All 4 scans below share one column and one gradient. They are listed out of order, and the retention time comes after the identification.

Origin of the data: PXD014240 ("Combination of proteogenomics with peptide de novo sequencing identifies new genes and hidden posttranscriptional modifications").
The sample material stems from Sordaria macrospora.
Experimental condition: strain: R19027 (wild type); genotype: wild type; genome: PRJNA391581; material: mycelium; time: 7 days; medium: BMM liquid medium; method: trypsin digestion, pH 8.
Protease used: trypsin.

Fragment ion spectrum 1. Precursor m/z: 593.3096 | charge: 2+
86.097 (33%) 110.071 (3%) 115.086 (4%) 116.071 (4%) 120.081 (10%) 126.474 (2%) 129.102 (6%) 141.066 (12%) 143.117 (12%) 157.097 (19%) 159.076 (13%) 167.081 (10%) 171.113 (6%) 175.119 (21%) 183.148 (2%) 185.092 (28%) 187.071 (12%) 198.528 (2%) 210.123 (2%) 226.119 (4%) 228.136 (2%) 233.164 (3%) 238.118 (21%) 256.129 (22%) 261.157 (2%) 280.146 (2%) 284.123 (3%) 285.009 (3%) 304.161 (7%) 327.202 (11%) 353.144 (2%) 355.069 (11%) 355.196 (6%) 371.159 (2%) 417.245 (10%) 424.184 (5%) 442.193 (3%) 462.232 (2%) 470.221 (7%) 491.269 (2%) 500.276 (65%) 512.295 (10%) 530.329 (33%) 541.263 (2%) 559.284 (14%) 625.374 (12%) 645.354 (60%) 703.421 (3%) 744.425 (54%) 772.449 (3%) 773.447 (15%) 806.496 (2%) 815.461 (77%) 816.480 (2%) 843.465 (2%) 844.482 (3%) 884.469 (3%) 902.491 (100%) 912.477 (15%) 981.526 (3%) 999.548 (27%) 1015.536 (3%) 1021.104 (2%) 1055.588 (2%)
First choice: ADPSAVDLLER [very strong, 99%]
Labelled peaks:
m/z 175.12: y1+
m/z 304.16: y2+
m/z 417.25: y3+
m/z 530.33: y4+
m/z 645.35: y5+
m/z 744.43: y6+
m/z 815.46: y7+
m/z 902.49: y8+
m/z 999.55: y9+
m/z 500.28: y9++
m/z 187.07: b2+
m/z 284.12: b3+
m/z 371.16: b4+
m/z 442.19: b5+
m/z 541.26: b6+
m/z 491.27: y9-H2O++
m/z 353.14: b4-H2O+
m/z 424.18: b5-H2O+
m/z 159.08: a2+
m/z 256.13: a3+
m/z 143.12: int. AV-CO
m/z 157.10: int. PS-CO
m/z 167.08: int. PS-H2O
m/z 171.11: int. AV
m/z 185.09: int. PS
m/z 355.20: int. PSAV
m/z 470.22: int. PSAVD
m/z 86.10: imm L/I
Recorded at 50.3 min

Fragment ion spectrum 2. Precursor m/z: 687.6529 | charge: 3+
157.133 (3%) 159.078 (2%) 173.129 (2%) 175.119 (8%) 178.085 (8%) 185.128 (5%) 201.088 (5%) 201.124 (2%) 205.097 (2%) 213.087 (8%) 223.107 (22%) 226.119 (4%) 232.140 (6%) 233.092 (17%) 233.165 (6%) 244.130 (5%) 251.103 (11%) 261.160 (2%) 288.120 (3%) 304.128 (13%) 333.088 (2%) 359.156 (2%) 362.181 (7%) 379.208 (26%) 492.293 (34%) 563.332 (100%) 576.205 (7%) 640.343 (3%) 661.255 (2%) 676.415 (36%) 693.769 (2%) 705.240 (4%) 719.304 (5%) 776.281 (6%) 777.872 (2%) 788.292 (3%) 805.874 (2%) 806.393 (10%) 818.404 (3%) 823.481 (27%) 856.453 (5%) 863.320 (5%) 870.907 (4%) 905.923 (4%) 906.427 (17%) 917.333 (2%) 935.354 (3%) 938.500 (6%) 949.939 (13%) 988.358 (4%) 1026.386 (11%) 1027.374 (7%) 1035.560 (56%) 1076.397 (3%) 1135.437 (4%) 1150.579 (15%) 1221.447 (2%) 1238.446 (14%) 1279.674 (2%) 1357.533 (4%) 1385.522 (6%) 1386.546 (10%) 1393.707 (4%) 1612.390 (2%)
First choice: YSAEGC[+57.0215]DKDPDFIAIFGR [very strong, 99%]
Labelled peaks:
m/z 175.12: y1+
m/z 232.14: y2+
m/z 379.21: y3+
m/z 492.29: y4+
m/z 563.33: y5+
m/z 676.42: y6+
m/z 823.48: y7+
m/z 938.50: y8+
m/z 1035.56: y9+
m/z 1150.58: y10+
m/z 1393.71: y12+
m/z 805.87: y14++
m/z 905.92: y16++
m/z 251.10: b2+
m/z 1026.39: b9+
m/z 1238.45: b11+
m/z 1385.52: b12+
m/z 362.18: y3-NH3+
m/z 233.09: b2-H2O+
m/z 304.13: b3-H2O+
m/z 1221.45: b11-NH3+
m/z 223.11: a2+
m/z 1357.53: a12+
m/z 157.13: int. IA-CO
m/z 159.08: int. SA
m/z 185.13: int. IA
m/z 201.09: int. AE
m/z 205.10: int. FG
m/z 213.09: int. DP
m/z 233.17: int. FI-CO
m/z 244.13: int. DK
m/z 261.16: int. FI
m/z 288.12: int. SAE
m/z 333.09: int. GC[+57.0215]D
m/z 359.16: int. DKD
Recorded at 66.4 min

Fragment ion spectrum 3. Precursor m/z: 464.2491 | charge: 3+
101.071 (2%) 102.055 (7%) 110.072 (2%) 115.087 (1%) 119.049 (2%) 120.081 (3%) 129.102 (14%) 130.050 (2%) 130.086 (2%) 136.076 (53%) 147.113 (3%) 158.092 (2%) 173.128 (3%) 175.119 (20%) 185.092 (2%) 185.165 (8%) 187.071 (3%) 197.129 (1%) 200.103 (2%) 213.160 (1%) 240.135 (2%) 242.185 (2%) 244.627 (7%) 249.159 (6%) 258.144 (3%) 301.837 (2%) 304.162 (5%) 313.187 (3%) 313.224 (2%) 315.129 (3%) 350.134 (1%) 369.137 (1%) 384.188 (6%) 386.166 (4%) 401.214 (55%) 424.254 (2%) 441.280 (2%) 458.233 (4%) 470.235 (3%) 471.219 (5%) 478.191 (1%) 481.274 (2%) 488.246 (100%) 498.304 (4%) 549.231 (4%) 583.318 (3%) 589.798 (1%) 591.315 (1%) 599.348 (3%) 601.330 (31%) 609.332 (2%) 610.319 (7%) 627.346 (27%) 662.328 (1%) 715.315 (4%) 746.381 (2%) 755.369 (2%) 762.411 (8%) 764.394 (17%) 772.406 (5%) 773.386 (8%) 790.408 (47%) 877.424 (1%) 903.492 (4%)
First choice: KLAQGEYISPER [very strong, 99%]
Labelled peaks:
m/z 175.12: y1+
m/z 304.16: y2+
m/z 401.21: y3+
m/z 488.25: y4+
m/z 244.63: y4++
m/z 601.33: y5+
m/z 764.39: y6+
m/z 242.19: b2+
m/z 313.22: b3+
m/z 441.28: b4+
m/z 498.30: b5+
m/z 627.35: b6+
m/z 790.41: b7+
m/z 903.49: b8+
m/z 158.09: y1-NH3+
m/z 384.19: y3-NH3+
m/z 470.24: y4-H2O+
m/z 471.22: y4-NH3+
m/z 583.32: y5-H2O+
m/z 746.38: y6-H2O+
m/z 424.25: b4-NH3+
m/z 481.27: b5-NH3+
m/z 609.33: b6-H2O+
m/z 610.32: b6-NH3+
m/z 772.41: b7-H2O+
m/z 773.39: b7-NH3+
m/z 599.35: a6+
m/z 762.41: a7+
m/z 185.09: int. SP
m/z 187.07: int. GE
m/z 200.10: int. AQ
m/z 313.19: int. LAQ
m/z 315.13: int. QGE
m/z 350.13: int. GEY
m/z 386.17: int. AQGE
m/z 478.19: int. QGEY
m/z 101.07: imm Q
m/z 102.06: imm E
m/z 136.08: imm Y
Recorded at 17.6 min

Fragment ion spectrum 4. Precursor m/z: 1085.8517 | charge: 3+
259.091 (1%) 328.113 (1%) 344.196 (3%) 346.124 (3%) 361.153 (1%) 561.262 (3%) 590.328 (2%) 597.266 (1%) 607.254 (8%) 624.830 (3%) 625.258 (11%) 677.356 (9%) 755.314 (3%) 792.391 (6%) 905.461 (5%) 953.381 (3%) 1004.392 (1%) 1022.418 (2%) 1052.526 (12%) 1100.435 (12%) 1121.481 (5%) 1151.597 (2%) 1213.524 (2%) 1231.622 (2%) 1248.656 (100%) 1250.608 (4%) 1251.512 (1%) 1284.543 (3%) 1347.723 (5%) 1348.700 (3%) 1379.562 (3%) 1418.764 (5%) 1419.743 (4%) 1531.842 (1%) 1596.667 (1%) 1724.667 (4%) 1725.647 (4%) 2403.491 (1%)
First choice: GVGM[+15.9949]TYPDGQVEESEEIAVPVFLDSGGTLSR [very strong, 99%]
Labelled peaks:
m/z 590.33: y6+
m/z 677.36: y7+
m/z 792.39: y8+
m/z 905.46: y9+
m/z 1052.53: y10+
m/z 1151.60: y11+
m/z 1248.66: y12+
m/z 624.83: y12++
m/z 1347.72: y13+
m/z 1418.76: y14+
m/z 1531.84: y15+
m/z 361.15: b4+
m/z 625.26: b6+
m/z 1022.42: b10+
m/z 1121.48: b11+
m/z 1379.56: b13+
m/z 1724.67: b16+
m/z 1231.62: y12-NH3+
m/z 561.26: b6-CH4SO+
m/z 607.25: b6-H2O+
m/z 597.27: a6+
m/z 259.09: int. EE
m/z 328.11: int. EES-H2O
m/z 344.20: int. PVF
m/z 346.12: int. EES
Recorded at 89.7 min